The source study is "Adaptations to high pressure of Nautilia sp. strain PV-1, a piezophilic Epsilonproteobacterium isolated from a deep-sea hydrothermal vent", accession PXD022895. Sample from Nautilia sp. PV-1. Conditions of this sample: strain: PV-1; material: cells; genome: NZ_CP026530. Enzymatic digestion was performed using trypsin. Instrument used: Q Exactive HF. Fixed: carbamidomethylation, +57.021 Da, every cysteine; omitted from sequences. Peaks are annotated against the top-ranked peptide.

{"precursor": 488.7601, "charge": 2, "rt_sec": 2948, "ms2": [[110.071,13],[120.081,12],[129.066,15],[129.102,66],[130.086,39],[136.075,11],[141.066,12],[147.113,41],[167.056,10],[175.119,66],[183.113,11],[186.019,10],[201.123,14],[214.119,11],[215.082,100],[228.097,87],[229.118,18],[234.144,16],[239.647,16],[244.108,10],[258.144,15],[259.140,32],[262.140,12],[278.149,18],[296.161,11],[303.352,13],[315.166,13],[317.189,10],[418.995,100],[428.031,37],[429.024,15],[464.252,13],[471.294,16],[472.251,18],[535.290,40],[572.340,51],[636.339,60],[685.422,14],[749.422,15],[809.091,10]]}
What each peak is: y1 (147.113), y4 (464.252), y5 (535.290), y6 (636.339), y7 (749.422), b2 (228.097), y1-H2O (129.102), y1-NH3 (130.086), y5-CH4SO (471.294), y6-CH4SO (572.340), y7-CH4SO (685.422)
Sequence: [+42.0106]-ANITAAM[+15.9949]VK
Assignment confidence: 99%
Chemical formula: C41H73N11O14S; Mass error: -0.3 ppm; Backbone bonds with an ion: 5 of 8; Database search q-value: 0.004; Protein: Elongation factor Ts (tsf, B9L8B2); Neutral mass: 975.506 Da; Residues the ladder does not order: A1-N2, A6-V8